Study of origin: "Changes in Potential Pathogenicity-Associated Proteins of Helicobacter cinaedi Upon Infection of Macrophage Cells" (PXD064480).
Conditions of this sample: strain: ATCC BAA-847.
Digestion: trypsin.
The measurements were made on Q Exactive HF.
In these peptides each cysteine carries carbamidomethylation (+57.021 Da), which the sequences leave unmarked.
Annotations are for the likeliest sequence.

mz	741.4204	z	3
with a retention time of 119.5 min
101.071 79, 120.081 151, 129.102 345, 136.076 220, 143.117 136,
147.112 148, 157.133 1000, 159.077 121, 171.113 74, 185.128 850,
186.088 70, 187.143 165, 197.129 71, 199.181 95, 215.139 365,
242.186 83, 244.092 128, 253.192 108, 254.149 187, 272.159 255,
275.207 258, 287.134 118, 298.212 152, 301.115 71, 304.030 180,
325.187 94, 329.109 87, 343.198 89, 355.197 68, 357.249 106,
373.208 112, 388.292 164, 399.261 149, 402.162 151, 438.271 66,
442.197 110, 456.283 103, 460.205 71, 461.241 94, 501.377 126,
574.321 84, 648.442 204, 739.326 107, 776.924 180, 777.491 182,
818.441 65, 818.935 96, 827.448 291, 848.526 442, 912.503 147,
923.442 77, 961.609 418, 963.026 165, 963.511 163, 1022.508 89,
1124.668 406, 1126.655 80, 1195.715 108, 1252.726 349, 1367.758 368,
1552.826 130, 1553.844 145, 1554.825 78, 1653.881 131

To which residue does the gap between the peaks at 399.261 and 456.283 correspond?
The step is 57.022; glycine (G) has residue mass 57.021 and matches it.

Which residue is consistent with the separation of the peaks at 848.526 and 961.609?
Gap of 113.083 observed, consistent with residue mass 113.084 for leucine or isoleucine (L/I).

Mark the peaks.
mz,ion
147.112,y1
275.207,y2
388.292,y3
501.377,y4
648.442,y5
777.491,y6
848.526,y7
961.609,y8
1124.668,y9
1195.715,y10
1252.726,y11
1367.758,y12
1552.826,y14
776.924,y14^2
1653.881,y15
827.448,y15^2
912.503,y17^2
963.026,y18^2
185.128,b2
298.212,b3
399.261,b4
456.283,b5
129.102,y1-H2O
818.441,y15-H2O^2
818.935,y15-NH3^2
438.271,b5-H2O
157.133,a2
143.117,internal-GI-CO
159.077,internal-TG
171.113,internal-GI
186.088,internal-GQ
187.143,internal-IT-CO
197.129,internal-IT-H2O
215.139,internal-IT
242.186,internal-LK
244.092,internal-QD
254.149,internal-ITG-H2O
272.159,internal-ITG
287.134,internal-TGQ
301.115,internal-GQD
373.208,internal-TGIT
402.162,internal-TGQD
461.241,internal-LAEF
101.071,Imm-Q
120.081,Imm-F
136.076,Imm-Y

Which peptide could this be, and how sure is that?
ALITGITGQDGAYLAEFLLKK - almost certain